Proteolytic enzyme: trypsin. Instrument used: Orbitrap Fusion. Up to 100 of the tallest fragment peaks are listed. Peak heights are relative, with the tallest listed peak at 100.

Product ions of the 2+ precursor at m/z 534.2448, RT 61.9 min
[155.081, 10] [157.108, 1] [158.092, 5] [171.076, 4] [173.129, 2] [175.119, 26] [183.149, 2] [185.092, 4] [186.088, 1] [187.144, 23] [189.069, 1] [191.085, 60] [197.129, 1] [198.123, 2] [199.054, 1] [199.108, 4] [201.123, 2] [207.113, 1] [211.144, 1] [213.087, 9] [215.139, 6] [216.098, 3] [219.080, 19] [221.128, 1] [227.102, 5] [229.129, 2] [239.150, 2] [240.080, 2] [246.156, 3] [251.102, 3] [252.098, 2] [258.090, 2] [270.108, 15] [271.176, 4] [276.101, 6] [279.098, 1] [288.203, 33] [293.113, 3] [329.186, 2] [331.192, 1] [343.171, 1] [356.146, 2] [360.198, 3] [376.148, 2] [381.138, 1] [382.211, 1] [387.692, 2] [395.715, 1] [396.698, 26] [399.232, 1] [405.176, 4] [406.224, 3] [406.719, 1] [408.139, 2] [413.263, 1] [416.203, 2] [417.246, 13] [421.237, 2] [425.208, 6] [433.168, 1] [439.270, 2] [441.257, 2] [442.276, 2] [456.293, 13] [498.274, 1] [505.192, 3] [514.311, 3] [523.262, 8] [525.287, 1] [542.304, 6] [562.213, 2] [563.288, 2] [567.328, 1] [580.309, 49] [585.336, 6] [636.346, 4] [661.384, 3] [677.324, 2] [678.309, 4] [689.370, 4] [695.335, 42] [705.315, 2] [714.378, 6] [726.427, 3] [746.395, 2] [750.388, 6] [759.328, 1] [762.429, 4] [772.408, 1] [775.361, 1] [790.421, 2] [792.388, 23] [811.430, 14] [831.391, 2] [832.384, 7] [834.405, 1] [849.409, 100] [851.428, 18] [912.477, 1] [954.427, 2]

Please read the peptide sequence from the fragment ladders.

With m/z 534.2448 and charge 2+, the precursor has a neutral mass of 1066.475 Da.

y fragments, read from the C-terminus, starting with one water and one proton (19.018):
y1 175.119: +156.101 = R
y2 288.203: +113.084 = L/I
y3 417.246: +129.043 = E
y4 580.309: +163.063 = Y
y5 695.335: +115.026 = D
y6 792.388: +97.053 = P
y7 849.409: +57.021 = G
Taking the last y ion from MH+ leaves 218.07 = perhaps A + M(+15.99), or M + S (order unknown)

b ladder, starting at 1.007 for a proton, read from the N-terminus:
b2 219.080: +218.073 = perhaps A + M(+15.99), or M + S (order unknown)
b3 276.101: +57.021 = G

Putting the steps together: {218.073}GPDYELR. This is not a full sequence. Each L may be isoleucine.

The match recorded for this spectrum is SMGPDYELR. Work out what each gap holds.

Gap 218.073 -> SM (218.073)
Whole peptide: calculated 1066.475 Da, measured 1066.475.

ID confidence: very strong
Peak labels: 175.119: y1; 288.203: y2; 417.246: y3; 580.309: y4; 695.335: y5; 792.388: y6; 396.698: y6^2; 849.409: y7; 425.208: y7^2; 219.080: b2; 276.101: b3; 157.108: y1-H2O; 158.092: y1-NH3; 271.176: y2-NH3; 399.232: y3-H2O; 563.288: y4-NH3; 677.324: y5-H2O; 678.309: y5-NH3; 775.361: y6-NH3; 387.692: y6-H2O^2; 831.391: y7-H2O; 832.384: y7-NH3; 416.203: y7-H2O^2; 258.090: b3-H2O; 191.085: a2; 155.081: int(GP); 185.092: int(PD-CO); 189.069: int(MG); 213.087: int(PD); 251.102: int(DY-CO); 270.108: int(GPD); 279.098: int(DY); 293.113: int(YE); 376.148: int(PDY); 408.139: int(DYE); 433.168: int(GPDY); 505.192: int(PDYE)
Probable second peptide in the scan: VRGQTFTPEEPLAR, charge 3, m/z 534.29; its peaks: 246.156: y2; 441.257: b4; 456.293: y4; 542.304: b5; 585.336: y5; 689.370: b6; 714.378: y6; 790.421: b7; 811.430: y7; 912.477: y8